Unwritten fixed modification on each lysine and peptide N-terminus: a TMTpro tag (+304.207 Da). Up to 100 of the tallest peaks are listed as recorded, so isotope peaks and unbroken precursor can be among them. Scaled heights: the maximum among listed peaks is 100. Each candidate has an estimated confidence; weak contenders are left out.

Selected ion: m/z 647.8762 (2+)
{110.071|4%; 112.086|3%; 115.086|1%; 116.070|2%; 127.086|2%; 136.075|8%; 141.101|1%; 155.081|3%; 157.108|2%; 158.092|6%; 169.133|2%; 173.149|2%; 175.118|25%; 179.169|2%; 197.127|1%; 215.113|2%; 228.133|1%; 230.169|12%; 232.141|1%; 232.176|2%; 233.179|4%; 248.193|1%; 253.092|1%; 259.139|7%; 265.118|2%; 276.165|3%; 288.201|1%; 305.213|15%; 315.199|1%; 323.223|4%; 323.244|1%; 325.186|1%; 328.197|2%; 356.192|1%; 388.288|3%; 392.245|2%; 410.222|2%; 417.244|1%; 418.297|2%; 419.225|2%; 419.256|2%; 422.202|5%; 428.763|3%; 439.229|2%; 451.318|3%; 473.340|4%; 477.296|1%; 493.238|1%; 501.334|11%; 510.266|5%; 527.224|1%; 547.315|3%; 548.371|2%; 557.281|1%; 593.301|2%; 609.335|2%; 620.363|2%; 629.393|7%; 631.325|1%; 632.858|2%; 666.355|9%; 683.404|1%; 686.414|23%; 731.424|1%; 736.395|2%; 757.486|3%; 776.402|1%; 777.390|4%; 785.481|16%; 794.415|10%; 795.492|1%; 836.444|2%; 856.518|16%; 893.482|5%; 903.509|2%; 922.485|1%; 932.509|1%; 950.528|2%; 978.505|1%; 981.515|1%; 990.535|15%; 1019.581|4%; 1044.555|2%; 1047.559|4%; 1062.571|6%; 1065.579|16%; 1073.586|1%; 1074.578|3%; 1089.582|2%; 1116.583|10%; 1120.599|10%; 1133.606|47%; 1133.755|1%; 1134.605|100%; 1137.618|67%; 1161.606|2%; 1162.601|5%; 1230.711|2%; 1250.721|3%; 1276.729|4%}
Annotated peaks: 175.118 [y1 +R] | 276.165 [y2 +T] | 439.229 [y3 +Y] | 510.266 [y4 +A] | 609.335 [y5 +V] | 666.355 [y6 +G] | 794.415 [y7 +Q] | 893.482 [y8 +V] | 501.334 [b2 +PV] | 629.393 [b3 +Q] | 686.414 [b4 +G] | 785.481 [b5 +V] | 856.518 [b6 +A] | 1019.581 [b7 +Y] | 157.108 [y1-H2O] | 158.092 [y1-NH3] | 259.139 [y2-NH3] | 422.202 [y3-NH3] | 493.238 [y4-NH3] | 776.402 [y7-H2O] | 777.390 [y7-NH3] | 473.340 [a2] | 757.486 [a5] | 228.133 [GVA internal] | 356.192 [QGVA internal] | 112.086 [imm R-NH3] | 136.075 [imm Y] | 305.213 [whole tag]
Candidate: PVQGVAYTR
Estimated confidence: 0.99
Molecular formula: C52[13C]7H96N14[15N]2O16
Theoretical neutral mass: 1293.7366 Da
Precursor mass error: +1.0 ppm
Intensity explained: 33%
Bond coverage: 8 of 8
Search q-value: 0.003

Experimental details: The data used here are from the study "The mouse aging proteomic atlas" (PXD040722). The sample analysed here came from Mus musculus. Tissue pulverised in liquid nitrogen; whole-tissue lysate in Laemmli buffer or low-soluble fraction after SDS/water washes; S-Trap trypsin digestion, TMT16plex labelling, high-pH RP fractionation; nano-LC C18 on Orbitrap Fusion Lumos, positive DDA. Sample details: strain: C57BL/6J; genotype: wild type; mixed in run: ages 6, 15, 24 and 30 months. Peptides were produced with trypsin as the protease. The experiment used Orbitrap Fusion Lumos as its mass spectrometer.